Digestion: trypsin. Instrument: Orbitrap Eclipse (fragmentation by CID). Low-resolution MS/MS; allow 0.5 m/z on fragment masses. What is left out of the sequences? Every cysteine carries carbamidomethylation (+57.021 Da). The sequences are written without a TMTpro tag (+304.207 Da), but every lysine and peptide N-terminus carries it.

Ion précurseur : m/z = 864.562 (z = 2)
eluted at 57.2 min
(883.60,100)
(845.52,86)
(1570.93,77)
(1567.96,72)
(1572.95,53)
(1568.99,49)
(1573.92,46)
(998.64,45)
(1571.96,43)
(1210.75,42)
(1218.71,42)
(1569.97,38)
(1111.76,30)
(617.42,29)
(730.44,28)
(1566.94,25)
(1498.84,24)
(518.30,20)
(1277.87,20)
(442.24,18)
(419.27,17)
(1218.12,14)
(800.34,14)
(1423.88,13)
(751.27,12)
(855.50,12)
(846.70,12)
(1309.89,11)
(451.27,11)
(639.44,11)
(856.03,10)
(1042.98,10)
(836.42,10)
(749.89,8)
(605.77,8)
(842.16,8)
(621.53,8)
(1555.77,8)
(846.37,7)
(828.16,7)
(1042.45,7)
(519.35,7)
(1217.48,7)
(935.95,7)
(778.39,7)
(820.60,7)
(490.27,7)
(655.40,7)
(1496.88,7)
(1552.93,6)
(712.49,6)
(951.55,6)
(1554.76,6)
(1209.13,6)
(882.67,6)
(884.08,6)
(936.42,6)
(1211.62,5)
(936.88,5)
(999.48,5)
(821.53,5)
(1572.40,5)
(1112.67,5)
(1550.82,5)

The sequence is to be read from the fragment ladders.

The neutral mass is 1727.109 Da for the 2+ precursor at m/z 864.562.

The y ladder begins at 19.018 (water plus a proton) and is read from the C-terminus:
y1 451.27: +432.25 = K(+304.21)
y2 883.60: +432.33 = K(+304.21)
y3 998.64: +115.04 = D
y4 1111.76: +113.12 = L/I
y5 1210.75: +98.99 = V
y6 1309.89: +99.14 = V
Between the last y ion and the whole peptide (MH+): 418.23 = N with the terminal +304.21

b series, reading in from the N-terminus, initial value a proton (1.007):
b1 419.27: +418.26 = N with the terminal +304.21
b2 518.30: +99.03 = V
b3 617.42: +99.12 = V
b4 730.44: +113.02 = L/I
b5 845.52: +115.08 = D
b6 1277.87: +432.35 = K(+304.21)
From the final b ion to the full peptide (MH+, water subtracted): 432.24 = K(+304.21)

NVVIDKK is the matched peptide, and its calculated mass is 1727.113 Da. The masses do not tell L from I, so that choice is not read from the ladders.

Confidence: very strong
Labelled peaks: 419.27 -> b1, 451.27 -> y1, 490.27 -> a2, 518.30 -> b2, 519.35 -> b2 isotope, 605.77 -> y5++, 617.42 -> b3, 639.44 -> b6++, 655.40 -> y6++, 712.49 -> b4-H2O, 730.44 -> b4, 845.52 -> b5, 846.37 -> b5 isotope, 855.50 -> prec-H2O++, 883.60 -> y2, 998.64 -> y3, 999.48 -> y3 isotope, 1111.76 -> y4, 1112.67 -> y4 isotope, 1210.75 -> y5, 1211.62 -> y5 isotope, 1277.87 -> b6, 1309.89 -> y6